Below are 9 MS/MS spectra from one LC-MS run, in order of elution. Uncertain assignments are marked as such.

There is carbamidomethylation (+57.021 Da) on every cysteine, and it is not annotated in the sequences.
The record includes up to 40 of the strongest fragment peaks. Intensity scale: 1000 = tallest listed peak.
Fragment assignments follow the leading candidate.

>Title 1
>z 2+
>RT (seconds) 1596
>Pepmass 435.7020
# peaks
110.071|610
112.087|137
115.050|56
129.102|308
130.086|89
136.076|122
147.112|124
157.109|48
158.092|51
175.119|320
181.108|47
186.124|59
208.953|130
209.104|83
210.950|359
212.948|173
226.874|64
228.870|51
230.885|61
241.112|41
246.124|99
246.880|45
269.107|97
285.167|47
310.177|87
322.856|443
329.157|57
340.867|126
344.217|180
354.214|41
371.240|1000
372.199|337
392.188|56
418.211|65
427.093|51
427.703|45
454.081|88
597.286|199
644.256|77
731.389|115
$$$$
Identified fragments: no assignments
Candidates, best first: unknown
Observed mass: 869.389 Da

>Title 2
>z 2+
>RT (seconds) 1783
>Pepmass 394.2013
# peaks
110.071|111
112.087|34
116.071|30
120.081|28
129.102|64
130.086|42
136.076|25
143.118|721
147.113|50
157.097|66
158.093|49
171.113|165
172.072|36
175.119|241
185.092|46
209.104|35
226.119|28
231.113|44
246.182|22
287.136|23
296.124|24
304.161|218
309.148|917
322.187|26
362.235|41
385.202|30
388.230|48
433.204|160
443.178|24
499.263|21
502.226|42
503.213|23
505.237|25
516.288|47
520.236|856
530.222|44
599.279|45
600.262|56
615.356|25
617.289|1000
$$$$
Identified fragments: y_1 +R at 175.119, y_2 +E at 304.161, y_3 +E at 433.204, y_4 +S at 520.236, y_5 +P at 617.289, y_5++ at 309.148, b_2 +AV at 171.113, y_1-NH3 at 158.093, y_2-NH3 at 287.136, y_4-H2O at 502.226, y_4-NH3 at 503.213, y_5-H2O at 599.279, y_5-NH3 at 600.262, a_2 at 143.118, internal-PS-CO at 157.097, internal-PS at 185.092, internal-PSEE at 443.178, immonium R-NH3 at 112.087
Candidates, best first:
#1 AVPSEER [0.95]
Elemental formula: C32H54N10O13
Mass error: +1.1 ppm
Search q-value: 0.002
Protein's organism: Dehalobacter restrictus
Observed mass: 786.388 Da

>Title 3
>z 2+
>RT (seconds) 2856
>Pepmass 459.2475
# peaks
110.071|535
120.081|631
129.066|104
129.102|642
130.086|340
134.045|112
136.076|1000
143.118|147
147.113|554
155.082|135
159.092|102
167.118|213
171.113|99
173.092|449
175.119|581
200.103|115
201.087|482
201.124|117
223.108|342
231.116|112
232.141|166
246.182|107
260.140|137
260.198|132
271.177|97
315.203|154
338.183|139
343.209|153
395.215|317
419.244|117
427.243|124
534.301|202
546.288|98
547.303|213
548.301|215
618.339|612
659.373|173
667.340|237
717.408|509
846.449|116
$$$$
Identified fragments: y_1 +R at 175.119, y_3 +MI at 419.244, y_4 +Q at 547.303, y_5 +A at 618.339, y_6 +V at 717.408, y_7 +E at 846.449, b_2 +AE at 201.087, y_2-NH3 at 271.177, a_2 at 173.092
Candidates, best first:
#1 AEVAQMIR [0.98]
Elemental formula: C38H68N12O12S
Mass error: +0.4 ppm
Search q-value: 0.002
Protein's organism: Dehalobacter restrictus
Observed mass: 916.480 Da

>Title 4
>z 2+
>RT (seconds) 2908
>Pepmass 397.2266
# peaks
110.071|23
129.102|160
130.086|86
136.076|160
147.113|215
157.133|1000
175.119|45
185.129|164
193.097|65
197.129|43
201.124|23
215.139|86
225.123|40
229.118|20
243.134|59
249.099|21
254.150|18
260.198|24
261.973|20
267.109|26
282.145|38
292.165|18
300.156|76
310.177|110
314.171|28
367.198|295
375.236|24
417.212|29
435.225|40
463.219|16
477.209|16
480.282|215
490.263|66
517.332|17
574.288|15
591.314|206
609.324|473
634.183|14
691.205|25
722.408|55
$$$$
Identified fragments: y_1 +K at 147.113, y_2 +Y at 310.177, y_3 +G at 367.198, y_4 +I at 480.282, y_5 +E at 609.324, y_6 +I at 722.408, b_2 +AI at 185.129, b_3 +E at 314.171, y_1-H2O at 129.102, y_1-NH3 at 130.086, y_2-H2O at 292.165, y_5-H2O at 591.314, a_2 at 157.133, internal-IE-CO at 215.139, internal-IE-H2O at 225.123, internal-IE at 243.134, internal-EIG-H2O at 282.145, internal-EIG at 300.156, internal-EIGY at 463.219, immonium Y at 136.076
Candidates, best first:
#1 AIEIGYK [0.95]
Elemental formula: C37H60N8O11
Mass error: +0.6 ppm
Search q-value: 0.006
Protein's organism: Dehalobacter restrictus
Observed mass: 792.439 Da

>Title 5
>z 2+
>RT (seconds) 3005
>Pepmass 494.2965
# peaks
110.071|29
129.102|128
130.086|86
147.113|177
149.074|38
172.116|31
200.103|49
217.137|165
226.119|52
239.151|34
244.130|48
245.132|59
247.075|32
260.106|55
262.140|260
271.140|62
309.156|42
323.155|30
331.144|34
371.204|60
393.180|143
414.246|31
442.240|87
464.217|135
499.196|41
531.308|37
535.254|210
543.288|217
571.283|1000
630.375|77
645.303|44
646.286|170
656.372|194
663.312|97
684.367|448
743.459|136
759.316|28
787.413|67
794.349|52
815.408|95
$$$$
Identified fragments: y_1 +K at 147.113, y_4 +MRP at 531.308, y_5 +V at 630.375, y_6 +I at 743.459, b_2 +MI at 245.132, y_1-H2O at 129.102, y_1-NH3 at 130.086, a_2 at 217.137
Candidates, best first:
#1 MIIVMRPK [0.85]
Elemental formula: C44H82N12O9S2
Mass error: +1.6 ppm
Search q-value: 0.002
Protein's organism: Dehalobacter restrictus
Observed mass: 986.578 Da
Likely also present: VRDAEIMQAAMDK/3 at m/z 493.24, with y_2 at 262.140, b_3 at 371.204, y_3 at 393.180, b_4 at 442.240, y_4 at 464.217, y_5 at 535.254, b_5 at 571.283, y_6 at 663.312, b_6 at 684.367, y_7 at 794.349, b_7 at 815.408

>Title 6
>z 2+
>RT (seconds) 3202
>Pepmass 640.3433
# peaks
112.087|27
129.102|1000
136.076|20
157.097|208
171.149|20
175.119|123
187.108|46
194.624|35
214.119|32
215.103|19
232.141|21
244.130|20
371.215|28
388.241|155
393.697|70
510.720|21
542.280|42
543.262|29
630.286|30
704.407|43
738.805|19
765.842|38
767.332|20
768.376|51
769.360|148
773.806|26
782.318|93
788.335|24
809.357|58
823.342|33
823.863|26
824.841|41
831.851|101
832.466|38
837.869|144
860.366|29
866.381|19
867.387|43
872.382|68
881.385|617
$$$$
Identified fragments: y_1 +R at 175.119, y_6 at 704.407, y_7 +Q at 832.466, b_3 +AAA at 214.119, immonium R-NH3 at 112.087, immonium Y at 136.076
Candidates, best first:
#1 AAAAYQGPVYIR [0.60]
Observed mass: 1278.672 Da

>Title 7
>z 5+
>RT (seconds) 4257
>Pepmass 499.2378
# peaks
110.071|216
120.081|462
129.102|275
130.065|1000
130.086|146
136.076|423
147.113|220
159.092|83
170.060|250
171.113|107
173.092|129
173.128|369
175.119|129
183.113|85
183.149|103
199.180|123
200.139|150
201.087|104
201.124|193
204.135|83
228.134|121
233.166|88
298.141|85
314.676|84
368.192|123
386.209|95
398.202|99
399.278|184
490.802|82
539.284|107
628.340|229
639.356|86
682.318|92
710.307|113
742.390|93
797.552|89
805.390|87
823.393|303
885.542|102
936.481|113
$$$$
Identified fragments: no assignments
Candidates, best first: no confident match
Observed mass: 2491.153 Da

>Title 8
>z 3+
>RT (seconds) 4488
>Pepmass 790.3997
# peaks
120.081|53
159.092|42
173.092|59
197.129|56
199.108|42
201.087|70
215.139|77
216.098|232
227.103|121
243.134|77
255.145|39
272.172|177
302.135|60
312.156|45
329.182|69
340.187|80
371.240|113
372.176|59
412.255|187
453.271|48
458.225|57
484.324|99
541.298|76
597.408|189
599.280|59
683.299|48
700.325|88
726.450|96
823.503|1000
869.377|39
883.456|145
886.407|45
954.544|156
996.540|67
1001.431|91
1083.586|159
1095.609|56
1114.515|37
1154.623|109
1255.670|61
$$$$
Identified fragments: no assignments
Candidates, best first: no peptide assigned
Observed mass: 2368.177 Da

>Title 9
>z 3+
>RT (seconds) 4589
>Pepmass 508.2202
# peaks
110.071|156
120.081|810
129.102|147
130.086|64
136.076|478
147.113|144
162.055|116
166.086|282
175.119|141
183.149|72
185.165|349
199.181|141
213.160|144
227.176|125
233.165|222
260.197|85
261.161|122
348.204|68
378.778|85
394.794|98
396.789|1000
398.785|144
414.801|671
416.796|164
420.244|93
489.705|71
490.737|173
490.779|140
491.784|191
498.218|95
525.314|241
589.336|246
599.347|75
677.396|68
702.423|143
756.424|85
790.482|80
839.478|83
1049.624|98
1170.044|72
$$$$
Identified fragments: no assignments
Candidates, best first: unidentified
Observed mass: 1521.639 Da

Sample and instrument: The sample derives from Dehalobacter restrictus. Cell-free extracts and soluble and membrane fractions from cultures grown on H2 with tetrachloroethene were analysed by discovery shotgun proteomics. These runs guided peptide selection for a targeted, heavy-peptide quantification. The digest was prepared with trypsin. Recorded with HCD fragmentation (instrument: Orbitrap Exploris 480).